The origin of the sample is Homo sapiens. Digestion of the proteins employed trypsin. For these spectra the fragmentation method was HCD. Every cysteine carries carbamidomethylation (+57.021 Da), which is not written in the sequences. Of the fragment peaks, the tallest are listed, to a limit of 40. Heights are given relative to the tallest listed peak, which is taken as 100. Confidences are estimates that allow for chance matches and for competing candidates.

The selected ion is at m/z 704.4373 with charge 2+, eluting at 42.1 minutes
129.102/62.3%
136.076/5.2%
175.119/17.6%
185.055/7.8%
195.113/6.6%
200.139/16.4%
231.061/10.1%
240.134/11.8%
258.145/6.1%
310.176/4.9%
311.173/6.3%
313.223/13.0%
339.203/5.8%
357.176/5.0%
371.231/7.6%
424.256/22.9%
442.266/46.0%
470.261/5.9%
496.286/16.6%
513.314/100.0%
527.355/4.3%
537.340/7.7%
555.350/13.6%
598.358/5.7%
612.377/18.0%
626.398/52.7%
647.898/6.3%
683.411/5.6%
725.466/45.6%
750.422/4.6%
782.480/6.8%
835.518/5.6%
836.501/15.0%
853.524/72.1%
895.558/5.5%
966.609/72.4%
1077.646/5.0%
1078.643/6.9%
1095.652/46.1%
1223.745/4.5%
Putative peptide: IAKEIQVIPLQR
Chance of being right: 99%
Elemental formula: C64H114N18O17 | Theoretical neutral mass: 1406.8609 Da | Precursor mass error: -0.6 ppm | Matched intensity: 83% | Residues the ladder does not order: P9-Q11
Ion assignments:
mz,ion
175.119,y1
513.314,y4
626.398,y5
725.466,y6
853.524,y7
966.609,y8
1095.652,y9
1223.745,y10
612.377,y10^2+
647.898,y11^2+
313.223,b3
442.266,b4
555.350,b5
683.411,b6
782.480,b7
895.558,b8
496.286,y4-NH3
836.501,y7-NH3
1077.646,y9-H2O
424.256,b4-H2O
537.340,b5-H2O
527.355,a5
200.139,int AK
240.134,int KE-H2O
258.145,int KE
339.203,int PLQ
371.231,int KEI
470.261,int EIQV